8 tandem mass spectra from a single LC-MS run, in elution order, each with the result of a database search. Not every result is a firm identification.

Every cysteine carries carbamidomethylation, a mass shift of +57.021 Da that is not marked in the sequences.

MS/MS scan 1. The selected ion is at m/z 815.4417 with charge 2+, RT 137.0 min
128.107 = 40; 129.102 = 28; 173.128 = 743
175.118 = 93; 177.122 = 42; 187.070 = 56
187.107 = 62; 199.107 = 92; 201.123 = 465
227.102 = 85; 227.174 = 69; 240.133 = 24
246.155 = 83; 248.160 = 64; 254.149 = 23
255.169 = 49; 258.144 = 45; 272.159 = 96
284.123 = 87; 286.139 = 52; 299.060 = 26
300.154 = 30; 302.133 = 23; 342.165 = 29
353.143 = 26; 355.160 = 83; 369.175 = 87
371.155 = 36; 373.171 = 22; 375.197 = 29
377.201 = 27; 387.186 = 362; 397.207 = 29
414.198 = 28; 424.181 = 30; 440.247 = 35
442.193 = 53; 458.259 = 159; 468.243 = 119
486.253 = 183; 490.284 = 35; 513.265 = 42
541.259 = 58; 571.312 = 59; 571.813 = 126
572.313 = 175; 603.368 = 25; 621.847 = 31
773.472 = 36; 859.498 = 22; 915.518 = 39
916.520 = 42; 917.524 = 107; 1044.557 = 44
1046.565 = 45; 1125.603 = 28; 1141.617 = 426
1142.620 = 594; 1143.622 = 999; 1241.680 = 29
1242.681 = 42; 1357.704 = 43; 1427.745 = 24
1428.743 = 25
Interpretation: SIADVPEGSAVLLEAR via the M+3 peak
Confidence in the match: 0.99
Peak labels: a2 (173.128), y1 (175.118), int. AD (187.070), int. PE-CO (199.107), b2 (201.123), int. PE (227.102), int. LL (227.174), int. SAV-H2O (240.133), y2 (246.155), b3-H2O (254.149), int. SAV (258.144), b3 (272.159), int. PEG (284.123), int. ADV (286.139), int. IAD (300.154), b4-H2O (369.175), int. PEGS (371.155), y3 (375.197), b4 (387.186), int. PEGSA (442.193), a5 (458.259), b5-H2O (468.243), b5 (486.253), int. PEGSAV (541.259), y11^2 (571.312), y11^2+i (571.813), y11^2+2i (572.313), y9 (915.518), y9+i (916.520), y9+2i (917.524), y10 (1044.557), y11 (1141.617), y11+i (1142.620), y11+2i (1143.622)

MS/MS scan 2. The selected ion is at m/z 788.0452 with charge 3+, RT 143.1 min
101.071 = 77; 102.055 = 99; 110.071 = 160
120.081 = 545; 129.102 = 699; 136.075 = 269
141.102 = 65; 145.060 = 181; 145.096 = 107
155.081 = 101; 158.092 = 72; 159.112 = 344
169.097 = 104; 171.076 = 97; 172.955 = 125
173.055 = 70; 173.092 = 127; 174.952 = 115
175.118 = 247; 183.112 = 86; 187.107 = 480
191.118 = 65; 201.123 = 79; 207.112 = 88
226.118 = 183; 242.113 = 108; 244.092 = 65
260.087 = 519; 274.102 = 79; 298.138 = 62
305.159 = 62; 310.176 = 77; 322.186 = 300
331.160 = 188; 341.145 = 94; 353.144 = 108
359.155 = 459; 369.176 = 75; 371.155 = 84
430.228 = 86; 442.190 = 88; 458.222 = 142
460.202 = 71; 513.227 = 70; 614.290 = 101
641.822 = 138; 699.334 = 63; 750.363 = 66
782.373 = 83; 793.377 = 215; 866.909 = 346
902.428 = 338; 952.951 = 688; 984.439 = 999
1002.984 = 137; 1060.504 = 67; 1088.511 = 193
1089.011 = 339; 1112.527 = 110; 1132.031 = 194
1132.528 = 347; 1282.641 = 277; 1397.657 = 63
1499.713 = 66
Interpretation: VSGDVTAFSTN(deam)GLKPGSEYEFR
Confidence in the match: 0.99
Peak labels: imm(E) (102.055), imm(F) (120.081), imm(Y) (136.075), int. SG (145.060), int. TA-CO (145.096), int. PG (155.081), y1-NH3 (158.092), a2 (159.112), b2-H2O (169.097), int. GD (173.055), int. TA (173.092), y1 (175.118), int. VT-H2O (183.112), b2 (187.107), int. VT (201.123), y3^2 (226.118), int. PGS (242.113), int. SGD (260.087), int. TN(deam)G (274.102), y2-NH3 (305.159), y2 (322.186), a4 (331.160), b4-H2O (341.145), b4 (359.155), int. PGSE (371.155), a5 (430.228), b5 (458.222), y4 (614.290), y11^2 (641.822), y12^2 (699.334), prec-NH3^3 (782.373), y14^2 (793.377), y15^2 (866.909), y16^2 (902.428), y17^2 (952.951), y8 (984.439), y20^2 (1088.511), y20^2+i (1089.011), y9 (1112.527), y21^2 (1132.031), y21^2+i (1132.528), y11 (1282.641), y12 (1397.657)

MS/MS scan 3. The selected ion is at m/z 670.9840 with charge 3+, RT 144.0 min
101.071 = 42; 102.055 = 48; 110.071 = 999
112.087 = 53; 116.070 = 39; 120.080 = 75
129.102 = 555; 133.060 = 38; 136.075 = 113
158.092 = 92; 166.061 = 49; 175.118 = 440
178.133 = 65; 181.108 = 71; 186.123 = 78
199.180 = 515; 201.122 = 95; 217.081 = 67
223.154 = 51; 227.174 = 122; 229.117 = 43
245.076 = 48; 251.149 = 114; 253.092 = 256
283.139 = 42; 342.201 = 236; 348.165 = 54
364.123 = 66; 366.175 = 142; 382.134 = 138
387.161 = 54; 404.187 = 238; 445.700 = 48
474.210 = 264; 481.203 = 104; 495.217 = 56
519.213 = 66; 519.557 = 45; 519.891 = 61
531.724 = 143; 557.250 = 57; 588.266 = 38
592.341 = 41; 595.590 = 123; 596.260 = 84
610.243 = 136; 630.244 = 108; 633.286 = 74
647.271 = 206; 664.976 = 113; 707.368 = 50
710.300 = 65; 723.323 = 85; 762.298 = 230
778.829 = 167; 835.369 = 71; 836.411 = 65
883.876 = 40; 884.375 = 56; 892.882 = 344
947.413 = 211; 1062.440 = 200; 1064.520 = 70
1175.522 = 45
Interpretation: IIDLHDEIN(deam)GKDQDNDR
Confidence in the match: 0.99
Peak labels: imm(Q) (101.071), imm(E) (102.055), imm(H) (110.071), imm(R-NH3) (112.087), y1-NH3 (158.092), y1 (175.118), int. GK (186.123), a2 (199.180), int. ID-CO (201.122), int. DE-CO (217.081), int. LH-CO (223.154), b2 (227.174), int. ID (229.117), int. DE (245.076), int. LH (251.149), int. HD (253.092), b3 (342.201), int. HDE-H2O (364.123), int. DLH (366.175), int. HDE (382.134), y3-NH3 (387.161), y3 (404.187), y7^2 (445.700), y8^2 (474.210), int. DLHD (481.203), int. LHDE (495.217), y4 (519.213), y9^2 (531.724), y14^3 (557.250), y10^2 (588.266), b5 (592.341), y15^3 (595.590), y5-NH3 (630.244), y16^3 (633.286), y5 (647.271), prec-H2O^3 (664.976), b6 (707.368), y12^2 (710.300), y6 (762.298), y13^2 (778.829), y14^2 (835.369), b7 (836.411), y15-H2O^2 (883.876), y15-NH3^2 (884.375), y15^2 (892.882), y8 (947.413), y9 (1062.440), b9 (1064.520), y10 (1175.522)

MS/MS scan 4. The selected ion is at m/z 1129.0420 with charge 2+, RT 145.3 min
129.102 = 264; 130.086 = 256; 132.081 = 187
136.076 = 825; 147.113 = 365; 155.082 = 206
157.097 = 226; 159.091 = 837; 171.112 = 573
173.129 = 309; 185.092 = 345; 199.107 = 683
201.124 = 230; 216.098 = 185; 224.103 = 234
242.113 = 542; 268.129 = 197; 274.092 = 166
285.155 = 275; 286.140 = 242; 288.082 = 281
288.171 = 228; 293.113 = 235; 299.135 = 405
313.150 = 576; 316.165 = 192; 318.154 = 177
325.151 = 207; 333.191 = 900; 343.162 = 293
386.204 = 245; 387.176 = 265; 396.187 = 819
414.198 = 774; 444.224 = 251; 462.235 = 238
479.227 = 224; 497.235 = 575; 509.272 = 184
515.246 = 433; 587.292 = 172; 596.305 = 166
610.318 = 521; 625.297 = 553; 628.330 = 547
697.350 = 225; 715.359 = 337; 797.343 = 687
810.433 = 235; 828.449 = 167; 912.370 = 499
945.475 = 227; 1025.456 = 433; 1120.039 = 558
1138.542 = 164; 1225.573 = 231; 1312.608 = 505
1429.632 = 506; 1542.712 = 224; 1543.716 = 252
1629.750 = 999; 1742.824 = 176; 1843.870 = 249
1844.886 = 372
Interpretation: TPSGATISIN(deam)SSIIDGDYEWK via the M+2 peak
Confidence in the match: 0.90
Peak labels: y1-H2O (129.102), y1-NH3 (130.086), imm(Y) (136.076), y1 (147.113), int. PS-CO (157.097), imm(W) (159.091), a2 (171.112), int. IS-CO (173.129), int. PS (185.092), b2 (199.107), int. IS (201.124), int. SGA (216.098), int. PSG-H2O (224.103), int. PSG (242.113), b3-H2O (268.129), b3 (286.140), int. DGD (288.082), int. YE (293.113), int. PSGA (313.150), y2-NH3 (316.165), b4-H2O (325.151), y2 (333.191), b4 (343.162), a5 (386.204), b5-H2O (396.187), b5 (414.198), y3-H2O (444.224), y3 (462.235), b6-H2O (497.235), b6 (515.246), b7-H2O (610.318), y4 (625.297), b7 (628.330), b8-H2O (697.350), b8 (715.359), y6 (797.343), b9-H2O (810.433), b9 (828.449), y7 (912.370), y8 (1025.456), y9 (1138.542), y10 (1225.573), y11 (1312.608)

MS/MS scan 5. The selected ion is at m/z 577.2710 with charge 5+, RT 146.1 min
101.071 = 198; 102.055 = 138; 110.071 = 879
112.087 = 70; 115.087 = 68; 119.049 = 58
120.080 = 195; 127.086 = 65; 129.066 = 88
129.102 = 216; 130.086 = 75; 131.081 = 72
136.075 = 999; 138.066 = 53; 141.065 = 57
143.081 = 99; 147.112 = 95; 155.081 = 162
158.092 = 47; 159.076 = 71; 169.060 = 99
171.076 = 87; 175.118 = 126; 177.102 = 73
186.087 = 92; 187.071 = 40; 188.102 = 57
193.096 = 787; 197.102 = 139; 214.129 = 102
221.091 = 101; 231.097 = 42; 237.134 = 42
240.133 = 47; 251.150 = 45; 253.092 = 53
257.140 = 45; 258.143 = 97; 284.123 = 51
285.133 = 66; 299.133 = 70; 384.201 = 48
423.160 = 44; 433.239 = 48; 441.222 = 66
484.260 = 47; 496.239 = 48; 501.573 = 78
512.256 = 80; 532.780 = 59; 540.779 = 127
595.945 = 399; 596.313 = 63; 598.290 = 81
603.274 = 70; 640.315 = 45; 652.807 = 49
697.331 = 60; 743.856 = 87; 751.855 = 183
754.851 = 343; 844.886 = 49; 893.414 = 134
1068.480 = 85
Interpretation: GRP(ox)GQQGSQGQPGEP(ox)GHDGTP(ox)GRP(ox)GPPGR
Confidence in the match: 0.15
Other candidates: GRP(ox)GQQGSQGQPGEP(ox)GHDGTP(ox)GRPGPP(ox)GR - 0.15
The fragments leave the site open.
Peak labels for the leading candidate: imm(Q) (101.071), imm(E) (102.055), imm(H) (110.071), imm(R-NH3) (112.087), y1-NH3 (158.092), y1 (175.118), b2-NH3 (197.102), b2 (214.129), int. PGE (284.123), int. P(ox)GQ (299.133), b4 (384.201), int. P(ox)GHD (423.160), a5 (484.260), y15^3 (501.573), b5 (512.256), y11^2 (540.779), y18^3 (595.945), y6 (596.313), y12^2 (598.290), b6 (640.315), b7 (697.331), y15^2 (751.855), y17^2 (844.886), y18^2 (893.414)

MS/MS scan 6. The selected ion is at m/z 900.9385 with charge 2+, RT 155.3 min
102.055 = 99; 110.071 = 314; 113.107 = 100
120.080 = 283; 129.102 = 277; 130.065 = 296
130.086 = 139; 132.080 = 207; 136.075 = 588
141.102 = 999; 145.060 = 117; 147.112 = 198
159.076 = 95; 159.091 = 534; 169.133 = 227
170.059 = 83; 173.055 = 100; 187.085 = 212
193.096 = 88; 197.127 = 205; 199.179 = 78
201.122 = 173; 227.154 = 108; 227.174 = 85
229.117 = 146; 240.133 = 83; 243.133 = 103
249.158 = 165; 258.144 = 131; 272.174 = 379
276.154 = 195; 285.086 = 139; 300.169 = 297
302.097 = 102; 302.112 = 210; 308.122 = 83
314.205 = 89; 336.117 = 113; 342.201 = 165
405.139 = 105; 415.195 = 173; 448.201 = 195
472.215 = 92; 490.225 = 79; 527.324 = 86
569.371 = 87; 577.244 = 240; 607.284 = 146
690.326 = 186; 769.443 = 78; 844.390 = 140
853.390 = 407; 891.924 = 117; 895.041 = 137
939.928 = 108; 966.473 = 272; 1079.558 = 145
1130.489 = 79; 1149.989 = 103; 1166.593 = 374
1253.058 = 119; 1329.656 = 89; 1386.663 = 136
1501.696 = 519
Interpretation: LWDGYSLLYIEGN(deam)EK
Confidence in the match: 0.98
Peak labels: imm(E) (102.055), y1-H2O (129.102), y1-NH3 (130.086), imm(Y) (136.075), int. DG-CO (145.060), y1 (147.112), imm(W) (159.091), int. DG (173.055), int. LL-CO (199.179), int. SL (201.122), int. LL (227.174), int. IE (243.133), y2-H2O (258.144), a2 (272.174), y2 (276.154), b2 (300.169), int. EGN(deam) (302.097), int. WD (302.112), int. GYS (308.122), int. SLL (314.205), int. DGY (336.117), b3 (415.195), y4 (448.201), b4 (472.215), y5 (577.244), y6 (690.326), y14^2 (844.390), y7 (853.390), prec-H2O^2 (891.924), y8 (966.473), y9 (1079.558), y10 (1166.593), y11 (1329.656), y12 (1386.663), y13 (1501.696)

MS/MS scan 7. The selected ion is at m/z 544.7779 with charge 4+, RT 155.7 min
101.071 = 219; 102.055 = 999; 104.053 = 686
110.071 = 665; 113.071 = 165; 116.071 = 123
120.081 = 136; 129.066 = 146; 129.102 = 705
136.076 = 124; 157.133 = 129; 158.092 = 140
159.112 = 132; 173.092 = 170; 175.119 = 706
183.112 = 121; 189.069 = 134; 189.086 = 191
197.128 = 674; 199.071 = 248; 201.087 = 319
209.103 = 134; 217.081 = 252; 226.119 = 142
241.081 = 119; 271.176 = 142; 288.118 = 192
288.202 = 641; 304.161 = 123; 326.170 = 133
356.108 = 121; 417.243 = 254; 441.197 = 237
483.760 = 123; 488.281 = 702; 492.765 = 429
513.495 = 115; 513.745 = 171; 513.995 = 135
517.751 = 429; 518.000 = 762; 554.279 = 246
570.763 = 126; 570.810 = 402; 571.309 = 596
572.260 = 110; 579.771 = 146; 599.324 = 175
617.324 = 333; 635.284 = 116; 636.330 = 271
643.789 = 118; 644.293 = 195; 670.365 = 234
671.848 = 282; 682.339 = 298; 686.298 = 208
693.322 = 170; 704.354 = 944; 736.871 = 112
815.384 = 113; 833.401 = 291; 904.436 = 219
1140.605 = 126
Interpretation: KYHAVAINSVGMAESEAEIR via the M+1 peak
Confidence in the match: 0.99
Peak labels: imm(E) (102.055), imm(M) (104.053), imm(H) (110.071), imm(Y) (136.076), y1-NH3 (158.092), int. AE-CO (173.092), y1 (175.119), int. GM (189.069), int. ES-CO (189.086), int. ES-H2O (199.071), int. AE (201.087), int. HA (209.103), int. ES (217.081), y2-NH3 (271.176), int. AES (288.118), y2 (288.202), y3 (417.243), b9-H2O^2 (483.760), y4 (488.281), b9^2 (492.765), b11^2 (570.810), b11^2+i (571.309), b5 (599.324), y5 (617.324), b12^2 (636.330), b6 (670.365), b13^2 (671.848), y6 (704.354), y7-H2O (815.384), y7 (833.401), y8 (904.436), b11 (1140.605)

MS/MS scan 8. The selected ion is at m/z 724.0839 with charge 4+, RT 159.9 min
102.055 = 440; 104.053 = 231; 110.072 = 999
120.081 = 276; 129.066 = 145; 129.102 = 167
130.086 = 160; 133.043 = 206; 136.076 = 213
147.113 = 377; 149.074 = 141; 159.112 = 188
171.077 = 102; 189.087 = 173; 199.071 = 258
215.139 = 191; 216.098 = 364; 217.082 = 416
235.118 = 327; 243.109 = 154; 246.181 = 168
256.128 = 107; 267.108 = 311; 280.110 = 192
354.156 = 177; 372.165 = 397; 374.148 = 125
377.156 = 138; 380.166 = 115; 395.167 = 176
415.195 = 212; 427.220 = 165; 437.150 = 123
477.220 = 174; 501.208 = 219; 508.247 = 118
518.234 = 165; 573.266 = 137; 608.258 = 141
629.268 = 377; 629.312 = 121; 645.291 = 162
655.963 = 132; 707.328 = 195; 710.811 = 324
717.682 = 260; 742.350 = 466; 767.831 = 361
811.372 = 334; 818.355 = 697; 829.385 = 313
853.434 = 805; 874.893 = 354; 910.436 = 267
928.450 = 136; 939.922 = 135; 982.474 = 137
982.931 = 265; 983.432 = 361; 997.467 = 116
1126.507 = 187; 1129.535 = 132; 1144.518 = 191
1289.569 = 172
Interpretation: AYHEQLSVSEITNMCFEPHNQMVK via the M+1 peak
Confidence in the match: 0.99
Peak labels: imm(E) (102.055), imm(M) (104.053), imm(H) (110.072), imm(F) (120.081), y1-H2O (129.102), y1-NH3 (130.086), imm(C(cam)) (133.043), imm(Y) (136.076), y1 (147.113), int. SE-CO (189.087), int. SE-H2O (199.071), int. IT (215.139), int. TN (216.098), int. SE (217.082), int. PH (235.118), int. NQ (243.109), y2 (246.181), int. HE (267.108), b3-H2O (354.156), b3 (372.165), int. NQM (374.148), int. HEQ-H2O (377.156), int. HNQ (380.166), int. HEQ (395.167), b7^2 (415.195), y7^2 (427.220), int. CFE (437.150), int. PHNQ (477.220), b4 (501.208), b9^2 (508.247), int. PHNQM (608.258), b5 (629.268), b11^2 (629.312), y10^2 (645.291), int. PHNQMV (707.328), y11^2 (710.811), b6 (742.350), y12^2 (767.831), b7-H2O (811.372), y13^2 (818.355), b7 (829.385), y7 (853.434), y14^2 (874.893), b8-H2O (910.436), b8 (928.450), y8 (982.474), y16^2 (982.931), y16^2+i (983.432), b9-H2O (997.467), b10-H2O (1126.507), y9 (1129.535), b10 (1144.518), y10 (1289.569)

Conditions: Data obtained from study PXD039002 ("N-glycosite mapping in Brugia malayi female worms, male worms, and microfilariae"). The sample material stems from Brugia malayi. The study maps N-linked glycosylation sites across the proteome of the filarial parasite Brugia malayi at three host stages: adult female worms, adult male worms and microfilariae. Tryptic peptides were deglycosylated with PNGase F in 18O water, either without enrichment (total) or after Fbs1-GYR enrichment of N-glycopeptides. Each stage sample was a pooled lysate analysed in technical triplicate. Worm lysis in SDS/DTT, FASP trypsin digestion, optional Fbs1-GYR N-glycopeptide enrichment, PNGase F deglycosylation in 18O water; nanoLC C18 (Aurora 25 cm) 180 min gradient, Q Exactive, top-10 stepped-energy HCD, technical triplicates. Digestion of the proteins employed trypsin. Run on Q Exactive.